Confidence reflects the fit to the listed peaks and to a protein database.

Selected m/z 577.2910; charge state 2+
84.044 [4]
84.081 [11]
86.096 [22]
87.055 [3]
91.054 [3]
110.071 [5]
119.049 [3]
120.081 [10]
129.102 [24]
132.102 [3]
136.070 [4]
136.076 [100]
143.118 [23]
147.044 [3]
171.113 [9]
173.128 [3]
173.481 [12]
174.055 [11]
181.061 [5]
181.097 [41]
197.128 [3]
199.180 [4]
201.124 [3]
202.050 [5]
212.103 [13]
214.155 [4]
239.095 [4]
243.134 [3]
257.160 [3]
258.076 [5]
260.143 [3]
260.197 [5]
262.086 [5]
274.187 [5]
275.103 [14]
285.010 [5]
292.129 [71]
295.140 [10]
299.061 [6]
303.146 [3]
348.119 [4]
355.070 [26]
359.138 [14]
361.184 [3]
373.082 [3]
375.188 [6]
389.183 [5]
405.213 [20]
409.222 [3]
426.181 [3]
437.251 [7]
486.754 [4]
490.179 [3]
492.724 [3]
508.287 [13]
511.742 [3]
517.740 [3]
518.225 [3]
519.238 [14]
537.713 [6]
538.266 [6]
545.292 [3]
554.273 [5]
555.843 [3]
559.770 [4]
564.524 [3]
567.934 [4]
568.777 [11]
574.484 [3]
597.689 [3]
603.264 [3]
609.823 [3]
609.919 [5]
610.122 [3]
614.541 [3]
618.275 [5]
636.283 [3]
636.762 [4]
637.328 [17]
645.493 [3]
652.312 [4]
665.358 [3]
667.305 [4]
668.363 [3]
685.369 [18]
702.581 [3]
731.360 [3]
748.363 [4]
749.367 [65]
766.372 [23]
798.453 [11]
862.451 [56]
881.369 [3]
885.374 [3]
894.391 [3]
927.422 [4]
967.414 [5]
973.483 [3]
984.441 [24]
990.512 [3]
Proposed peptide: YQLPNMM(+15.99)KL [weak]; alternatively YQLPNM(+15.99)MKL [weak]
Too few site-determining ions to place the modification firmly.
From protein: Teashirt homolog 3 (TSHZ3, Q63HK5) | Species: Homo sapiens | Measured neutral mass: 1152.567 Da
Annotation (best match): 132.10 (y1); 260.20 (y2); 652.31 (y5); 749.37 (y6); 375.19 (y6++); 862.45 (y7); 990.51 (y8); 292.13 (b2); 405.21 (b3); 894.39 (b7); 511.74 (b8++); 685.37 (y6-CH4SO); 798.45 (y7-CH4SO); 973.48 (y8-NH3); 275.10 (b2-NH3); 545.29 (p-CH4SO++); 568.78 (p-NH3++); 212.10 (internal PN); 490.18 (internal PNMM(+15.99)); 618.28 (internal PNMM(+15.99)K); 84.04 (Imm-Q-NH3); 84.08 (Imm-K-NH3); 86.10 (Imm-L/I); 87.06 (Imm-N); 136.08 (Imm-Y)

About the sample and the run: Origin (species): Homo sapiens. The sample: run type: fraction series; strain: SK-N-MC expressing HLA-A*02:01; material: cells; health: Ewing sarcoma; treatment: interferon gamma; dose: 100 IU/mL; time: 24 h; extract: HLA class I peptides (bb7.2 immunoprecipitation); fraction: 8. The peptides were analyzed without enzymatic digestion. Setup: Orbitrap Fusion, HCD.